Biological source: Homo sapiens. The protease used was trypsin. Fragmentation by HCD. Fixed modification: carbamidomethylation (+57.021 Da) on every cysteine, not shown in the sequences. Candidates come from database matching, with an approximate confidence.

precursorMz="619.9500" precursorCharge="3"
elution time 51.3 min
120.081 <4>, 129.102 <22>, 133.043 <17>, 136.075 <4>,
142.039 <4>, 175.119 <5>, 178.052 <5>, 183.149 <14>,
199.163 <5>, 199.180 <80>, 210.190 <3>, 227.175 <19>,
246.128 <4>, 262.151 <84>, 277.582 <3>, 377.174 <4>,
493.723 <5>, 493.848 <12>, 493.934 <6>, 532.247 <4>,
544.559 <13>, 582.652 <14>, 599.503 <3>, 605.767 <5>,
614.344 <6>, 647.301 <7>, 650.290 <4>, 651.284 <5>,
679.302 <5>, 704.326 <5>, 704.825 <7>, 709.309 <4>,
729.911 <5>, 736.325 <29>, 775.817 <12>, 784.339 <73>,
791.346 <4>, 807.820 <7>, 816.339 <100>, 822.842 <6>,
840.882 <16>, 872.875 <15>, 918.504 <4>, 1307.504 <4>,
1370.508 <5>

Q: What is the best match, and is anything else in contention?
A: LLCNFM(+15.99)RQECLDSR
Probability correct: 99%

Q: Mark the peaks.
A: 120.081: immonium F, 133.043: immonium C(cam), 175.119: y1, 199.180: a2, 227.175: b2, 262.151: y2, 377.174: y3, 532.247: y8 2+, 544.559: y12 3+, 605.767: y9 2+, 647.301: y10-CH4SO 2+, 650.290: y5, 679.302: y10 2+, 704.326: y11-CH4SO 2+, 704.825: y11-CH4SO 2+ isotope, 736.325: y11 2+, 784.339: y12-CH4SO 2+, 807.820: y12-NH3 2+, 816.339: y12 2+, 840.882: y13-CH4SO 2+, 872.875: y13 2+